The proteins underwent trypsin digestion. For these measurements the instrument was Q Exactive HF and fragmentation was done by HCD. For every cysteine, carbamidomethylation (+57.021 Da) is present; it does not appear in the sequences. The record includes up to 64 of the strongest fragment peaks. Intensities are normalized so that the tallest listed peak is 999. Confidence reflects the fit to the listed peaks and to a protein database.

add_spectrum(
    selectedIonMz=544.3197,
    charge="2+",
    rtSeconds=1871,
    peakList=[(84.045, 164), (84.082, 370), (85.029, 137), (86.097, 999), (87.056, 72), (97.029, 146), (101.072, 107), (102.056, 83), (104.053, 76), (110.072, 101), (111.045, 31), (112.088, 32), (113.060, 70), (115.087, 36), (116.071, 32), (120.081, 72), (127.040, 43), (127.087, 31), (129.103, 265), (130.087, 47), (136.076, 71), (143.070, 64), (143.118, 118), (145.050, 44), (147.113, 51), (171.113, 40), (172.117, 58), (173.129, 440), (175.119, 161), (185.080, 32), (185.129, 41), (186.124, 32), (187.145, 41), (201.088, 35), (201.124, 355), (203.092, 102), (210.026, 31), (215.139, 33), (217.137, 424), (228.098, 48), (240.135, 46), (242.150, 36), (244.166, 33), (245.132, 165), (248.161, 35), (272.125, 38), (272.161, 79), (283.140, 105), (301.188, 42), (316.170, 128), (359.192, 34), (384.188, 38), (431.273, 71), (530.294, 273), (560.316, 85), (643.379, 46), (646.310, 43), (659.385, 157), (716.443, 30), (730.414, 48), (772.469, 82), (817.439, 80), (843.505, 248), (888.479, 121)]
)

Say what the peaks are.
175.119 y1
431.273 y4
560.316 y5
659.385 y6
772.469 y7
843.505 y8
245.132 b2
316.170 b3
217.137 a2
84.045 immonium E-18
84.082 immonium K-17
86.097 immonium L/I
102.056 immonium E
104.053 immonium M
112.088 immonium R-17

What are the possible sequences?
MIALVEGAKR
Est. probability: 99%

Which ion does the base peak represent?
The peak at m/z 86.097 is the ion immonium L/I, which here means the immonium ion of leucine or isoleucine.

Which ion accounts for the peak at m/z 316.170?
The peak at m/z 316.170 is the ion b3, which here means the first 3 residues (MIA), charge 1+.